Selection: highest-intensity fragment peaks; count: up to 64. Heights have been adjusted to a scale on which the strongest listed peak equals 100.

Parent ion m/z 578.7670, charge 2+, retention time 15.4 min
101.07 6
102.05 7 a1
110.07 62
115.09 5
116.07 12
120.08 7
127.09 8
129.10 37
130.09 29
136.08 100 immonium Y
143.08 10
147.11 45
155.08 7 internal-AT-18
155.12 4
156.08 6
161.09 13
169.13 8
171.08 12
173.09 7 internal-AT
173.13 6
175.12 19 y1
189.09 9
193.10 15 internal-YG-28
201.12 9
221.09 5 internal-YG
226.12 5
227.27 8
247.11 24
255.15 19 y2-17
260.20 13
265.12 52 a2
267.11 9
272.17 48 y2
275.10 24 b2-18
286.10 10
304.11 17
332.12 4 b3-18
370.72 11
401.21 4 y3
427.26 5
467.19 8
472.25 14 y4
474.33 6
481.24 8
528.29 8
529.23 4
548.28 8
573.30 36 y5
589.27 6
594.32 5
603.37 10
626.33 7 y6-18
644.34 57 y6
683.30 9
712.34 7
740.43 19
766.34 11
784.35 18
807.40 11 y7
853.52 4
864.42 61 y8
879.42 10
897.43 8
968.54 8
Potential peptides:
  EYGYATAEPR (99%)
Modifications: none | Molecular formula: C51H73N13O18 | Explained intensity: 48% | Backbone bonds with an ion: 8 of 9 | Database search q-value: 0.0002 | Neutral mass: 1155.519 Da | Termini: one end was not made by the enzyme | Residues the ladder does not order: E1-Y2

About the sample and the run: Protein cleavage by trypsin. Fragmentation technique: HCD.